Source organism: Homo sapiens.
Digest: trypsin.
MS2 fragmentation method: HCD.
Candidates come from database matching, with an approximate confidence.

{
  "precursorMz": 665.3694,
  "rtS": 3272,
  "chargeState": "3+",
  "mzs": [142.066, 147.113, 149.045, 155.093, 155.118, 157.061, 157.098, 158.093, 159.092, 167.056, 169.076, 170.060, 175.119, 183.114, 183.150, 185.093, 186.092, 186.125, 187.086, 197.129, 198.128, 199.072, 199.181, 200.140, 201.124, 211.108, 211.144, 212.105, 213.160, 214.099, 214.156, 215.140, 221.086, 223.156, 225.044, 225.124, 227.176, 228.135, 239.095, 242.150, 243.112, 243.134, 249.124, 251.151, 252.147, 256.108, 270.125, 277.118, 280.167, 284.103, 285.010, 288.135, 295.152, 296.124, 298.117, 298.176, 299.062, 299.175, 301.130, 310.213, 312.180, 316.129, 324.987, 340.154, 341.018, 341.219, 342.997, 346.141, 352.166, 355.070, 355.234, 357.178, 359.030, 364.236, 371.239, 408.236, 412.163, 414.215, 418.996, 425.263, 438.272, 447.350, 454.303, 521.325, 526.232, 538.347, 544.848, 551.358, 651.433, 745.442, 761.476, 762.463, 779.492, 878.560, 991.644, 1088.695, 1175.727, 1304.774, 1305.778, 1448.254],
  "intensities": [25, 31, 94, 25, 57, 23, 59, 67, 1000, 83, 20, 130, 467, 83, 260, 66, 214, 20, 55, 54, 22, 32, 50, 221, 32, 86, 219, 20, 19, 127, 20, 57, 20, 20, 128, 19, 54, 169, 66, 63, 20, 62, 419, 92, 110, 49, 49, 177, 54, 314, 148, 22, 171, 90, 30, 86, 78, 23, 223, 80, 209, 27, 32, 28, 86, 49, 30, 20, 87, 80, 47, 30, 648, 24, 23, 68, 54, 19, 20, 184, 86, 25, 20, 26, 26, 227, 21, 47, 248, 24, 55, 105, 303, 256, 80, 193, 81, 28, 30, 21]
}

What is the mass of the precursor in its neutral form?
1993.086 Da, found by subtracting 1.00728 from the m/z and multiplying the difference by 3.

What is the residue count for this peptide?
Number of residues: 16.

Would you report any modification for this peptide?
No, none to report.

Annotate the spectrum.
175.12 is y1, 312.18 is y2, 425.26 is y3, 538.35 is y4, 651.43 is y5, 779.49 is y6, 878.56 is y7, 991.64 is y8, 1088.70 is y9, 544.85 is y9^2+, 1175.73 is y10, 1304.77 is y11, 277.12 is b2, 158.09 is y1-NH3, 295.15 is y2-NH3, 408.24 is y3-NH3, 521.33 is y4-NH3, 762.46 is y6-NH3, 249.12 is a2, 157.10 is SP-CO internal, 183.15 is PL-CO internal, 185.09 is SP internal, 199.18 is LL-CO internal, 200.14 is NL-CO internal, 211.14 is PL internal, 213.16 is LV internal, 214.16 is QL-CO internal, 215.14 is LE-CO internal, 223.16 is LH-CO internal, 225.12 is LE-H2O internal, 227.18 is LL internal, 228.14 is NL internal, 242.15 is QL internal, 243.13 is LE internal, 251.15 is LH internal, 280.17 is SPL-H2O internal, 288.14 is EW-CO internal, 298.12 is EW-H2O internal, 298.18 is SPL internal, 301.13 is WN internal, 310.21 is PLV internal, 316.13 is EW internal, 341.22 is LVQ internal, 355.23 is QLL internal, 357.18 is NLE internal, 364.24 is LLH internal, 414.22 is WNL internal, 438.27 is PLVQ internal, 454.30 is LVQL internal, 551.36 is PLVQL internal, 159.09 is imm(W), 1305.78 is y11 isotope

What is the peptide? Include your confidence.
FEWNLESPLVQLLLHR
Match confidence: 99%
Could also be: none found

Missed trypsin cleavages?
None present.

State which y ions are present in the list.
y1, y2, y3, y4, y5, y6, y7, y8, y9, y10 and y11.